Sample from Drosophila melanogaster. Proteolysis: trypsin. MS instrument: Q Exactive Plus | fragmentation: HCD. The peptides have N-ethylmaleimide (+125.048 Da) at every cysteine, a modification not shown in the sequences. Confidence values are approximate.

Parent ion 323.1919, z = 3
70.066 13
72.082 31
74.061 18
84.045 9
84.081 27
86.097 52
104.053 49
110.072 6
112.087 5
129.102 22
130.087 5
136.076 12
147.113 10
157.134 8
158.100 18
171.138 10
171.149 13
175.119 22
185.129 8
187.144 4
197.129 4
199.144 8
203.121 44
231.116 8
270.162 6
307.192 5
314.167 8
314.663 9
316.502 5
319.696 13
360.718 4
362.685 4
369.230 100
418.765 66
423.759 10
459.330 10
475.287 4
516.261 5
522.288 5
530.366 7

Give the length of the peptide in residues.
8 amino acid residues.

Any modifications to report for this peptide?
The answer is no.

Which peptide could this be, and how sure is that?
{"MVVVAHRR": "99%"}

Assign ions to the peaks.
175.119 y1; 270.162 y4 2+; 319.696 y5 2+; 369.230 y6 2+; 418.765 y7 2+; 231.116 b2; 522.288 y4-NH3; 360.718 y6-NH3 2+; 203.121 a2; 171.149 internal VV-CO; 199.144 internal VV; 72.082 Imm-V; 104.053 Imm-M; 110.072 Imm-H; 112.087 Imm-R-NH3

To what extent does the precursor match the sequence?
Error in ppm: -0.7 (calculated m/z 323.1921).

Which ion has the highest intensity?
m/z 369.230 is identified as y6 2+, representing the last 6 residues (VVAHRR), charge 2+.